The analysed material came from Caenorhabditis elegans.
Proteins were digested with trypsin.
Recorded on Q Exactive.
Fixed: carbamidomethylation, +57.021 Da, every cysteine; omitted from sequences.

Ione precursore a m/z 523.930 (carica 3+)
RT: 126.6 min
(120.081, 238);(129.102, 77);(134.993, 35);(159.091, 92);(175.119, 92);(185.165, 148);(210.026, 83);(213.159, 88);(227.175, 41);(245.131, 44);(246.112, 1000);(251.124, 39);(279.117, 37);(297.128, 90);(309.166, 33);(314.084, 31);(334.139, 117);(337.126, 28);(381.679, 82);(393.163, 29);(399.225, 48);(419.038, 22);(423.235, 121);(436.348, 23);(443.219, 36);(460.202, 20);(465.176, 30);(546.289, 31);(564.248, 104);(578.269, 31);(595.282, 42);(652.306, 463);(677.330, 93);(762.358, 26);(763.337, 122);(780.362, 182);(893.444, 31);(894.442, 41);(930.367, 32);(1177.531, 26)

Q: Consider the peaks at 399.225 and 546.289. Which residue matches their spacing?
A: The gap amounts to 147.064; the matching residue is phenylalanine (F) at residue mass 147.068.

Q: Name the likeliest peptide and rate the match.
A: VIADFMIQGGDFTR
P(correct): 99%
Other contenders: none in contention

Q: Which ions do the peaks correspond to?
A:
* 120.08 = F immonium
* 175.12 = y1
* 185.17 = a2
* 213.16 = b2
* 245.13 = int(MI)
* 279.12 = int(FM)
* 334.14 = int(ADF)
* 381.68 = y7-H2O²⁺
* 399.23 = b4
* 423.24 = y3
* 465.18 = int(ADFM)
* 546.29 = b5
* 595.28 = y5
* 652.31 = y6
* 677.33 = b6
* 762.36 = y7-H2O
* 763.34 = y7-NH3
* 780.36 = y7
* 893.44 = y8

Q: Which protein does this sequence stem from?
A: Peptidyl-prolyl cis-trans isomerase 5 (cyn-5, P52013), residues 81 to 94.

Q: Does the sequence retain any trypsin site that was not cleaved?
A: Zero.